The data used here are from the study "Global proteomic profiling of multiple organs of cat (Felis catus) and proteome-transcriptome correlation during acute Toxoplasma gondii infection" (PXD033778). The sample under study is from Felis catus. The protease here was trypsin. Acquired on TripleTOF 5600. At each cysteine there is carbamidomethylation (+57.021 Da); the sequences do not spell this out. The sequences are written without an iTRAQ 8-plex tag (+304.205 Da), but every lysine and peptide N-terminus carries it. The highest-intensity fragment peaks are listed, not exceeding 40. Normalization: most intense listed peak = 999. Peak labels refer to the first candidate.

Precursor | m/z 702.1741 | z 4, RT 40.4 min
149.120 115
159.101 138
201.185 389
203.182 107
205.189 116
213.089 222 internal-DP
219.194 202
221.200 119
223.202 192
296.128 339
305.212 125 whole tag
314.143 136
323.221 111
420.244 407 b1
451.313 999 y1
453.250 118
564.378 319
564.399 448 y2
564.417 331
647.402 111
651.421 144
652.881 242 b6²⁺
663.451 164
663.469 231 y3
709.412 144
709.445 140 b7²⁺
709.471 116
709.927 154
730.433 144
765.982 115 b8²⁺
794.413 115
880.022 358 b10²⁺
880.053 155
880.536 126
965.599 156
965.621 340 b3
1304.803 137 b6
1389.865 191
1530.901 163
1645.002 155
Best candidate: DIKPQNLLLDPDTAVLK, almost certain, 99%
Mods: only the fixed ones
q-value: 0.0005
Source protein: Glycogen synthase kinase-3 beta (GSK3B, A0ABI7YD29)
Protein positions: 181-197
Taxon: Felis catus